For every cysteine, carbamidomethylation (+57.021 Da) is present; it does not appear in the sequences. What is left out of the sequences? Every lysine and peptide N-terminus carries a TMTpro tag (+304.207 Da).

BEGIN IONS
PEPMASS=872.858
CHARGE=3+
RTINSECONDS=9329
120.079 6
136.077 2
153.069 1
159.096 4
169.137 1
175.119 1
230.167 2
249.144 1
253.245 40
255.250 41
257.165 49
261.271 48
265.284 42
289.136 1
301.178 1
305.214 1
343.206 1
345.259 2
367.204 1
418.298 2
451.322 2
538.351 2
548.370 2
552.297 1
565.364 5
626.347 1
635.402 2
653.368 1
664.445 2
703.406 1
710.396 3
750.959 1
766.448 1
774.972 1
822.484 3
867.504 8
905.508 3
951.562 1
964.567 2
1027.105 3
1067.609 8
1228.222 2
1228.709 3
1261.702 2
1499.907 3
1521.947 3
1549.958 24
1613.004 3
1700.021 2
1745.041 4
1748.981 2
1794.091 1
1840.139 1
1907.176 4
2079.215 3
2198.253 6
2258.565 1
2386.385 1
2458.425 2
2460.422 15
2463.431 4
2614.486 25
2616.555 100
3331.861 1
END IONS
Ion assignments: 451.322 is y1 +K, 538.351 is y2 +S, 653.368 is y3 +D, 710.396 is y4 +G, 1067.609 is y7 +PFL, 1499.907 is y8 +K, 1613.004 is y9 +L, 418.298 is b1 +I, 565.364 is b2 +F, 905.508 is b5 +PNE, 1549.958 is b8 +VLK, 1794.091 is b10 +PF, 1907.176 is b11 +L, 2079.215 is b13 +GD, 2616.555 is prec, 120.079 is F immonium, 305.214 is tag ion
Candidate: IFPNEVLKPFLGDSK
How sure: probable
Other candidates: none found
Monoisotopic mass: 2615.5508 Da
Matched intensity: 34%
Bonds covered: 11 of 14
Neutral mass: 2615.552 Da
Stretches of unproven order: P3-E5, P9-F10

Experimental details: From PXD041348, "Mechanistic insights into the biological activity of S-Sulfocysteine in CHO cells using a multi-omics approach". Sample from Cricetulus griseus. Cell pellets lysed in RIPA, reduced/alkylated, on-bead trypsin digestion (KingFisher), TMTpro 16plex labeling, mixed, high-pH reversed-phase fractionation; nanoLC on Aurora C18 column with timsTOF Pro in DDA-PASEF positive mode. Sample conditions: run type: fraction series; strain: CHO-K1 GS; material: cells; extract: tryptic peptides, high pH reversed-phase fraction; fraction: fraction 4. Digestion enzyme: trypsin. Instrument: timsTOF Pro.